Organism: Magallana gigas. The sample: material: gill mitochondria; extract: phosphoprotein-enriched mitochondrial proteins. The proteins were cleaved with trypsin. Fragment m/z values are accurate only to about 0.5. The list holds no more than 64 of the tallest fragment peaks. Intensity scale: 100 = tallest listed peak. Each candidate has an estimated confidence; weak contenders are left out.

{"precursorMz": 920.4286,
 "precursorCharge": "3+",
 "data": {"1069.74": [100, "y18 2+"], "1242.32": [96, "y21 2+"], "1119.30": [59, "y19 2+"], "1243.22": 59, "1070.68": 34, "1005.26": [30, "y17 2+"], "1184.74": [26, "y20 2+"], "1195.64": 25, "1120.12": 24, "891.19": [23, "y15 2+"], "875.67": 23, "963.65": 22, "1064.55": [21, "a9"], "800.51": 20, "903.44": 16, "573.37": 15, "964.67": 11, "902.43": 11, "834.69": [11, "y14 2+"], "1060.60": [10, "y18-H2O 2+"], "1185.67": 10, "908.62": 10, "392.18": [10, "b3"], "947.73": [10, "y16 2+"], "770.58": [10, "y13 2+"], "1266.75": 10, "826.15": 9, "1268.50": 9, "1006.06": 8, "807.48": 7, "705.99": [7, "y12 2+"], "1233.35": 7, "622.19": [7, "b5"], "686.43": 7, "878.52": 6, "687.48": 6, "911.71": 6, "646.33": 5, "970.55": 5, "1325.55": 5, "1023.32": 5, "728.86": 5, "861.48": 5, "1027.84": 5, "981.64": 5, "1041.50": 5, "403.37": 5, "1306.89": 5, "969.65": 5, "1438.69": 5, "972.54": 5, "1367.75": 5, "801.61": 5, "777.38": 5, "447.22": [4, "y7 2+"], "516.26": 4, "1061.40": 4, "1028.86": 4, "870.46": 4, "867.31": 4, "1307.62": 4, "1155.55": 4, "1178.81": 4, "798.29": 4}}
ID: FEDMVEDILQETGDEDNVEIKYK, high
Molecular formula: C119H183N27O46S; Mass error: +3.9 ppm; Matched intensity: 47%; Backbone bonds with an ion: 11 of 22; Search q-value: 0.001; Order not fixed by the main ion series: F1-E2, T12-D16, N17-K23